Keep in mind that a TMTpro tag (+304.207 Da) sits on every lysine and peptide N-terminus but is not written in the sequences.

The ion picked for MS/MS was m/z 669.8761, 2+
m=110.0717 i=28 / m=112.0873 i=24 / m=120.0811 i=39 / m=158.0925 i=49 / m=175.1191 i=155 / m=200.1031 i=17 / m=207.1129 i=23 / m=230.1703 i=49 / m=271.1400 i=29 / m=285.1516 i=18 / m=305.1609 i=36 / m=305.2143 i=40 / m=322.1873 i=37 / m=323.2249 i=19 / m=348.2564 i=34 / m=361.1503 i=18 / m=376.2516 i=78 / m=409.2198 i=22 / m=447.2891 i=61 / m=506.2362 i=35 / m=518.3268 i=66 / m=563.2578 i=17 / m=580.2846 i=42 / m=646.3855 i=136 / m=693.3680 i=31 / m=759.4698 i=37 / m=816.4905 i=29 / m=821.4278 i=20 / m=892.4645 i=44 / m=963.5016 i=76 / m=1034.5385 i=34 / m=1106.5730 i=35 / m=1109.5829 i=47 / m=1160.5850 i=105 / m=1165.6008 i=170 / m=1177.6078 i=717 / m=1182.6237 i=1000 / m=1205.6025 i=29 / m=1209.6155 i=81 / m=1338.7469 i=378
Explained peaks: {"175.1191": "y1 +R", "322.1873": "y2 +F", "409.2198": "y3 +S", "580.2846": "y5 +GN", "693.3680": "y6 +I", "821.4278": "y7 +Q", "892.4645": "y8 +A", "963.5016": "y9 +A", "376.2516": "b1 +A", "447.2891": "b2 +A", "518.3268": "b3 +A", "646.3855": "b4 +Q", "759.4698": "b5 +I", "816.4905": "b6 +G", "158.0925": "y1-NH3", "305.1609": "y2-NH3", "506.2362": "y4-NH3", "563.2578": "y5-NH3", "348.2564": "a1", "1338.7469": "prec", "271.1400": "internal AAQ", "112.0873": "imm. R-NH3", "120.0811": "imm. F", "305.2143": "tag ion"}
Suggested sequence: AAAQIGNSFR
Assignment confidence: confident, 99%
Monoisotopic mass: 1337.7376 Da; Mass error: +0.0 ppm; Intensity explained: 39%; Cleavages seen: 9 of 9; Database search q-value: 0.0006; From protein: Glycine--tRNA ligase (GARS1, P41250); Protein positions: 322-331; Species: Homo sapiens; Measured neutral mass: 1337.738 Da; Cleavage: one end was not made by the enzyme; Order taken from the database: none

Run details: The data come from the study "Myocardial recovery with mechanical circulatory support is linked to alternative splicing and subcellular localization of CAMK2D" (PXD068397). Species sampled: Homo sapiens. The peptides come from proteins digested with trypsin. The measurements were made on Q Exactive HF-X. Fragment peaks have been charge-reduced to 1+ wherever their charge could be determined.